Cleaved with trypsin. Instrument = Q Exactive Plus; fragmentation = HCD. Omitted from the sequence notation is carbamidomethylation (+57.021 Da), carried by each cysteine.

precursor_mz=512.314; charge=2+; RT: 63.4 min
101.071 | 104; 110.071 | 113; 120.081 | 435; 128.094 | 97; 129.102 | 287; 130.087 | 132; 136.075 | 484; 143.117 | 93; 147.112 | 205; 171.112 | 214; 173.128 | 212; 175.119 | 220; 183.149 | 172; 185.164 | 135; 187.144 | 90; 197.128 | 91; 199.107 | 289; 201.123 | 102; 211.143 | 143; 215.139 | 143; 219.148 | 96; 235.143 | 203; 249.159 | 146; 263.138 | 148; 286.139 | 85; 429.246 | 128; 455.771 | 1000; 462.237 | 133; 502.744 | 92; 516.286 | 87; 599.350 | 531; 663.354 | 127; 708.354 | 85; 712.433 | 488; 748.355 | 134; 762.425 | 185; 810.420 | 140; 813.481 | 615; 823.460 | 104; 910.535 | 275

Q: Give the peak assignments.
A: 129.102 -> y1-H2O | 130.087 -> y1-NH3 | 143.117 -> int IG-CO | 147.112 -> y1 | 171.112 -> int IG | 183.149 -> a2 | 187.144 -> int TI-CO | 197.128 -> int TI-H2O | 199.107 -> int PT | 211.143 -> b2 | 215.139 -> int TI | 429.246 -> y5 | 455.771 -> y10++ | 599.350 -> y7 | 712.433 -> y8 | 813.481 -> y9 | 910.535 -> y10

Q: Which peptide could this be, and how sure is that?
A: IPTIGIGAGPK, very high, 99%

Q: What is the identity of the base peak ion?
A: The peak at m/z 455.771 is the ion y10++, which here means the last 10 residues (PTIGIGAGPK), charge 2+.

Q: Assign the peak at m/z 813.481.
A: That peak, m/z 813.481, is y9: the last 9 residues (TIGIGAGPK), charge 1+.